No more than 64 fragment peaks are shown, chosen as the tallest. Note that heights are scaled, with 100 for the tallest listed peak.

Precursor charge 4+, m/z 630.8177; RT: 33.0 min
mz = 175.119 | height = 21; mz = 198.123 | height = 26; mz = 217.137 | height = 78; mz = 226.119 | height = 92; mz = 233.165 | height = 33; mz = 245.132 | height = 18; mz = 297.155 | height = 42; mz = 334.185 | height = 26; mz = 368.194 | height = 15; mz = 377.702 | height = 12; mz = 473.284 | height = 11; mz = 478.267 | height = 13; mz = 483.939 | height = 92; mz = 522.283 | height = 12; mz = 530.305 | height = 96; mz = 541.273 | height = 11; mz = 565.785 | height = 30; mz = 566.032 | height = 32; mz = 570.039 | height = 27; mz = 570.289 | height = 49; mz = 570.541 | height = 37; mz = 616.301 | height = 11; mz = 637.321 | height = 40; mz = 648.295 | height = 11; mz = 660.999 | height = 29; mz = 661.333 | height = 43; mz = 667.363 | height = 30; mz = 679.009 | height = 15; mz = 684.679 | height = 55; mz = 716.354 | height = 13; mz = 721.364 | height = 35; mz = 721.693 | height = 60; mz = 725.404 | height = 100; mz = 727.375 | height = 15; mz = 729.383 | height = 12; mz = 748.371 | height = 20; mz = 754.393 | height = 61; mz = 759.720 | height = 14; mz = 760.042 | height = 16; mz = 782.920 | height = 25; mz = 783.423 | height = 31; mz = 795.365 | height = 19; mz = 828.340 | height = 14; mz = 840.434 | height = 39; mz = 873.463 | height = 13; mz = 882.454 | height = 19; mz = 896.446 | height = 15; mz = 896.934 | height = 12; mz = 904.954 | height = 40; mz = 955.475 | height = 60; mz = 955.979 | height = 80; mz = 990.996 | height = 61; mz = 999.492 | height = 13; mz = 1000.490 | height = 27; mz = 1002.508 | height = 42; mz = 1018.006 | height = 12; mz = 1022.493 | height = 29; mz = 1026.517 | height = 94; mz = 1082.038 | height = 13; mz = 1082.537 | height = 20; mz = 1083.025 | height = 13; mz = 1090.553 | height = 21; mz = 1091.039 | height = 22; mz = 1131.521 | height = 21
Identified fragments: -
Peptide call: no peptide assigned

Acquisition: The sample was prepared from Homo sapiens. The enzyme used for digestion was trypsin. The instrument was Q Exactive HF, and the fragmentation method was HCD.